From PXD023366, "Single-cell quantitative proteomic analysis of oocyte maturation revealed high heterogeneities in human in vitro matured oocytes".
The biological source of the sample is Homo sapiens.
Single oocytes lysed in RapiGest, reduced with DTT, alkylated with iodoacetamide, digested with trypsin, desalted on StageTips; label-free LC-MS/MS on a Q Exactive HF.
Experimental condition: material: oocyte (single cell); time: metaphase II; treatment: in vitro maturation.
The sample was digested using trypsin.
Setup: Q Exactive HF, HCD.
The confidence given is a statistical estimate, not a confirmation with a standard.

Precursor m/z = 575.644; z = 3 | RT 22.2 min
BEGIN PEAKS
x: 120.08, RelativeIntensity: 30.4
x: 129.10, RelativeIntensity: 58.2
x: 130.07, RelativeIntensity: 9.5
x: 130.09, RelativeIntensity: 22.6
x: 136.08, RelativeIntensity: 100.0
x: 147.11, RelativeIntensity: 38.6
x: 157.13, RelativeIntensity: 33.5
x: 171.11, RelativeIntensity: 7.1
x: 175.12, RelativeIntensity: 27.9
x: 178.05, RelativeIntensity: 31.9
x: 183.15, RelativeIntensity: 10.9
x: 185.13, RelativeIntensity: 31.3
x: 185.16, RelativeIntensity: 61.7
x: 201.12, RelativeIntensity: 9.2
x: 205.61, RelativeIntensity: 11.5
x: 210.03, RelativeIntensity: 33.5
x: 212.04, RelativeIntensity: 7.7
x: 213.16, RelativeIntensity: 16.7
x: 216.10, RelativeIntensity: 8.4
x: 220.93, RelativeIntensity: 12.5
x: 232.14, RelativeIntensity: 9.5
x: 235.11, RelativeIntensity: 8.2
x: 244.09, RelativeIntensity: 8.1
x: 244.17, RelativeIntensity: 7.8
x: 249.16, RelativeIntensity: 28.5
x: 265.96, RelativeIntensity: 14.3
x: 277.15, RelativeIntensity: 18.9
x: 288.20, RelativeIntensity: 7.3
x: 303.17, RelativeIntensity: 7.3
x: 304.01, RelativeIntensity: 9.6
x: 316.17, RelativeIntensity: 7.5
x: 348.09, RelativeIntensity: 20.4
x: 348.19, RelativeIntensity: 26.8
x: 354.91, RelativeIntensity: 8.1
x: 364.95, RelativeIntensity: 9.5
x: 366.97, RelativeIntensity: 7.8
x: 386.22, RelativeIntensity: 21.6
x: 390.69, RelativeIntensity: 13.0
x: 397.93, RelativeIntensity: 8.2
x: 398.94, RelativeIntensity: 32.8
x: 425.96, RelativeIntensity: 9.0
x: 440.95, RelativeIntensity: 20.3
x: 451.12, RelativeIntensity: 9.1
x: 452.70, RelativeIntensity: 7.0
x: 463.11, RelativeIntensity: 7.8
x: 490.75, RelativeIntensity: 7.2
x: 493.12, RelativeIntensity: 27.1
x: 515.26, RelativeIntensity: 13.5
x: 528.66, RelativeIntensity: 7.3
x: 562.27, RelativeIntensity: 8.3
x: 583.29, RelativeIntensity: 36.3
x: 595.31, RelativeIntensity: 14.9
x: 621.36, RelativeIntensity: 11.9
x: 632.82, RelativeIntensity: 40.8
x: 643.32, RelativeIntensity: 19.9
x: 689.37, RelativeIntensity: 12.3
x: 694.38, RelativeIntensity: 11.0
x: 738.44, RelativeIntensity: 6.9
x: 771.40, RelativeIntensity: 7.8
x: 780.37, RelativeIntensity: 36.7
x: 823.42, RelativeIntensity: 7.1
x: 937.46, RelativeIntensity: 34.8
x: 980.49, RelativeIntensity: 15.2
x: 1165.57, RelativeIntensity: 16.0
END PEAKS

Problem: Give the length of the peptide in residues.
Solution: Length: 15 residues.

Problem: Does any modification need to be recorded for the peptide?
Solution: No, none.

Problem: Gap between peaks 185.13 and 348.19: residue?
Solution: The distance between the peaks is 163.06, which fits the residue mass of tyrosine (Y), 163.06.

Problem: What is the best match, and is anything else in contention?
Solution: LAYLVGQSIHQEPNR, probability 0.99

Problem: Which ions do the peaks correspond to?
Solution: Imm-Y 136.08 | a2+ 157.13 | y1+ 175.12 | b2+ 185.13 | b3+ 348.19 | y3+ 386.22 | y6++ 390.69 | y8++ 490.75 | y4+ 515.26 | y10++ 583.29 | y11++ 632.82 | y5+ 643.32 | y12++ 689.37 | y6+ 780.37 | y8+ 980.49 | y10+ 1165.57

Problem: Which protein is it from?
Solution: Piwi-like protein 3 (PIWIL3, Q7Z3Z3), residues 859 to 873.